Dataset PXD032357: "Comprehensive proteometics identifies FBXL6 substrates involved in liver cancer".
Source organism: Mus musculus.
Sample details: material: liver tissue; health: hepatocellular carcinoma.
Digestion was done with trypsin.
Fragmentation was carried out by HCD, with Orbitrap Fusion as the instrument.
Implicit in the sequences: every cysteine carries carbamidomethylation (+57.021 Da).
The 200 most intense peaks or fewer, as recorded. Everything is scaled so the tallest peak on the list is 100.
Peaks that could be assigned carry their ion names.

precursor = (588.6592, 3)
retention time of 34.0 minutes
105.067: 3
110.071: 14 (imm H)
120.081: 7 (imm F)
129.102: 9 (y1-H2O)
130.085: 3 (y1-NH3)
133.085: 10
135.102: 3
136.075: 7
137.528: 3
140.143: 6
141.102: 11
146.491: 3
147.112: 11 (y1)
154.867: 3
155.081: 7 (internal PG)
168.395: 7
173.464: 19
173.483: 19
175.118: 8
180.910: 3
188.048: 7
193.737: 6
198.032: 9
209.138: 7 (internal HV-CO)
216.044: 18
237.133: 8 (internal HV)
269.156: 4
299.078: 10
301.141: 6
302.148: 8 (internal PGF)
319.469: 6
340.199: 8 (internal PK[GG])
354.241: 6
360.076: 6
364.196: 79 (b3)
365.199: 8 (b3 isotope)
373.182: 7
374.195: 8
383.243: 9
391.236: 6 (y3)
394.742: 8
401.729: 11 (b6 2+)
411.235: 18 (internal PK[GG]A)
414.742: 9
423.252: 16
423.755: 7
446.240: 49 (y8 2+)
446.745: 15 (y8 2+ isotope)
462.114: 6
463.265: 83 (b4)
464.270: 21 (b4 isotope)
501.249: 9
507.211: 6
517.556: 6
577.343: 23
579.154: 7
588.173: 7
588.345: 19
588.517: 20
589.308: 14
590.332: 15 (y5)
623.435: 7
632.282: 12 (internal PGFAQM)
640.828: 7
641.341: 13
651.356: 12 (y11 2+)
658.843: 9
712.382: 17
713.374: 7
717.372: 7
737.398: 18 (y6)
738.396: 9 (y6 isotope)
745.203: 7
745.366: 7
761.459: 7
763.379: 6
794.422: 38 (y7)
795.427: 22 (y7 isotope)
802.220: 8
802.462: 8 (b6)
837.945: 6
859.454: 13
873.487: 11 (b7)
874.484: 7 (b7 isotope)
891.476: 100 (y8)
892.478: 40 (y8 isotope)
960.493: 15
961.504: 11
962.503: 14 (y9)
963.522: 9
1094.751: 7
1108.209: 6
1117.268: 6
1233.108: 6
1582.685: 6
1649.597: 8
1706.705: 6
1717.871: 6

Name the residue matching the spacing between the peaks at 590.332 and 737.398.
Spacing 147.066 -> phenylalanine (F), residue mass 147.068.

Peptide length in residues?
Residue count: 15.

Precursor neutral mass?
1762.956 Da. Working: subtract the proton mass 1.00728 from the m/z, then multiply by 3.

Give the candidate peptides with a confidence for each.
{"[Acetyl]-ALHVPK[GG]APGFAQMLK": "99%"}

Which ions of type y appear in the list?
y1, y3, y5, y6, y7, y8, y9 and y11.

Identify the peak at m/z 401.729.
The peak at m/z 401.729 is b6 2+: the first 6 residues (ALHVPK), charge 2+.

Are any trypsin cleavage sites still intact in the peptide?
The peptide contains none.

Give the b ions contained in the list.
b3, b4, b6 and b7.